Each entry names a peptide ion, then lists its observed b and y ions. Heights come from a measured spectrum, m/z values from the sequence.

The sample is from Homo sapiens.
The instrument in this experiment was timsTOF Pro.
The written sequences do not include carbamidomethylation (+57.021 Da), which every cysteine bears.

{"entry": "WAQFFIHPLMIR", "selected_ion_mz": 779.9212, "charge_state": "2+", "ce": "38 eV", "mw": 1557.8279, "peakList": [[258.124,69,"b2"],[386.182,67,"b3"],[419.243,53,"y3"],[533.251,23,"b4"],[629.380,84,"y5"],[680.319,68,"b5"],[766.439,28,"y6"],[793.403,30,"b6"],[879.523,100,"y7"],[930.462,10,"b7"],[1026.592,45,"y8"],[1027.515,23,"b8"],[1173.660,47,"y9"],[1271.639,32,"b10"],[1301.719,63,"y10"],[1372.756,26,"y11"]]}

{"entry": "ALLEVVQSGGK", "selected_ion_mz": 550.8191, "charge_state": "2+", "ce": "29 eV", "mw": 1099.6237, "peakList": [[261.156,38,"y3"],[298.213,34,"b3"],[348.188,31,"y4"],[427.255,47,"b4"],[476.246,65,"y5"],[526.324,34,"b5"],[575.315,72,"y6"],[625.392,6,"b6"],[674.383,62,"y7"],[803.426,74,"y8"],[916.510,100,"y9"]]}

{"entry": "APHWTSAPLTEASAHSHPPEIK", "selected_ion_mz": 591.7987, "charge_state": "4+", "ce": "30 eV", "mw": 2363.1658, "peakList": [[360.706,100,"y6 2+"],[486.292,64,"y4"],[492.235,41,"b4"],[508.270,35,"y9 2+"],[551.786,70,"y10 2+"],[583.345,63,"y5"],[587.304,45,"y11 2+"],[593.283,55,"b5"],[596.293,44,"b11 2+"],[651.826,21,"y12 2+"],[675.328,9,"b13 2+"],[702.349,81,"y13 2+"],[720.404,37,"y6"],[751.352,25,"b7"],[807.418,12,"y15 2+"],[807.436,25,"y7"],[944.495,51,"y8"],[1015.532,24,"y9"]]}

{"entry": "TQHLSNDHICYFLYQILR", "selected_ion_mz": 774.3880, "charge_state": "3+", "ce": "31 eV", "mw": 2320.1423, "peakList": [[230.114,24,"b2"],[288.203,47,"y2"],[367.172,71,"b3"],[467.212,43,"b8 2+"],[480.257,60,"b4"],[523.754,49,"b9 2+"],[603.770,72,"b10 2+"],[685.301,40,"b11 2+"],[692.409,57,"y5"],[758.836,57,"b12 2+"],[796.358,40,"b7"],[805.493,37,"y6"],[815.378,70,"b13 2+"],[820.916,100,"y12 2+"],[921.454,56,"y14 2+"],[933.417,52,"b8"],[952.561,38,"y7"],[977.996,20,"y15 2+"],[1046.501,33,"b9"],[1046.525,68,"y16 2+"],[1115.625,11,"y8"],[1275.655,33,"y9"],[1388.740,10,"y10"]]}

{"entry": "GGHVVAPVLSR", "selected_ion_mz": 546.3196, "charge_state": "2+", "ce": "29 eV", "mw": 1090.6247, "peakList": [[252.109,55,"b3"],[262.151,41,"y2"],[351.178,35,"b4"],[375.235,44,"y3"],[450.246,52,"b5"],[521.283,31,"b6"],[571.356,74,"y5"],[642.393,64,"y6"],[741.462,100,"y7"],[840.530,78,"y8"]]}

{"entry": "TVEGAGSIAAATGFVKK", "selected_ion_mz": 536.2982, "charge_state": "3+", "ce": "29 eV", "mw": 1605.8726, "peakList": [[275.208,81,"y2"],[374.276,17,"y3"],[446.766,49,"y9 2+"],[515.246,25,"b6"],[521.345,94,"y4"],[546.824,36,"y11 2+"],[578.366,26,"y5"],[639.364,57,"y14 2+"],[679.414,32,"y6"],[703.886,51,"y15 2+"],[750.451,78,"y7"],[821.488,13,"y8"],[892.525,100,"y9"],[928.473,73,"b11"],[1092.641,14,"y11"],[1149.663,31,"y12"]]}

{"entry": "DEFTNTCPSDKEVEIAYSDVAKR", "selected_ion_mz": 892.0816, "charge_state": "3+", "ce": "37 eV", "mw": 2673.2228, "peakList": [[392.145,48,"b3"],[493.193,62,"b4"],[511.785,92,"y9 2+"],[607.236,58,"b5"],[675.378,65,"y6"],[838.442,42,"y7"],[918.901,78,"b16 2+"],[983.981,29,"y17 2+"],[1091.526,100,"y19 2+"],[1142.050,32,"y20 2+"],[1151.605,28,"y10"]]}